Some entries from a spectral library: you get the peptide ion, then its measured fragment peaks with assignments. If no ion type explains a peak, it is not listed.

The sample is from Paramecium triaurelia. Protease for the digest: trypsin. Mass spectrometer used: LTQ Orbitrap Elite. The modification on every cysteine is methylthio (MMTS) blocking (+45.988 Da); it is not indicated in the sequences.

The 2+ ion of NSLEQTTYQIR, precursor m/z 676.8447
174.089   145 (a2)
175.120   91 (y1)
184.071   54 (b2-H2O)
202.082   324 (b2)
230.113   15 (QT internal)
240.097   24 (EQ-H2O internal)
243.134   91 (LE internal)
258.107   33 (EQ internal)
288.202   81 (y2)
297.154   222 (b3-H2O)
315.166   330 (b3)
330.163   32 (SLE internal)
371.191   37 (LEQ internal)
444.209   130 (b4)
446.240   52 (y7-H2O++)
455.239   26 (y7++)
510.757   27 (y8-H2O++)
567.299   39 (y9-H2O++)
572.268   28 (b5)
579.325   183 (y4)
610.816   17 (y10-H2O++)
645.324   19 (a6)
667.838   37 (precursor-H2O++)
673.313   19 (b6)
680.373   317 (y5)
756.351   14 (b7-H2O)
763.407   24 (y6-H2O)
781.420   614 (y6)
891.462   122 (y7-H2O)
909.479   804 (y7)
1020.508   176 (y8-H2O)
1038.521   999 (y8)
1151.606   276 (y9)
1238.636   18 (y10)
Reliability: 0.99

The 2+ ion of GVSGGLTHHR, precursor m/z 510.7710
117.066   18 (SG-CO internal)
129.102   999 (a2)
145.061   15 (SG internal)
157.098   321 (b2)
175.119   242 (y1)
187.107   16 (VS internal)
202.082   44 (SGG internal)
215.138   32 (LT internal)
226.119   26 (b3-H2O)
283.140   23 (b4-H2O)
312.177   220 (y2)
330.178   29 (a5)
358.170   26 (b5)
389.208   47 (y7++)
432.726   140 (y8++)
449.236   176 (y3)
550.284   265 (y4)
663.369   72 (y5)
709.360   44 (b8)
720.390   140 (y6)
777.407   299 (y7)
846.426   99 (b9)
864.443   916 (y8)
Reliability: 0.99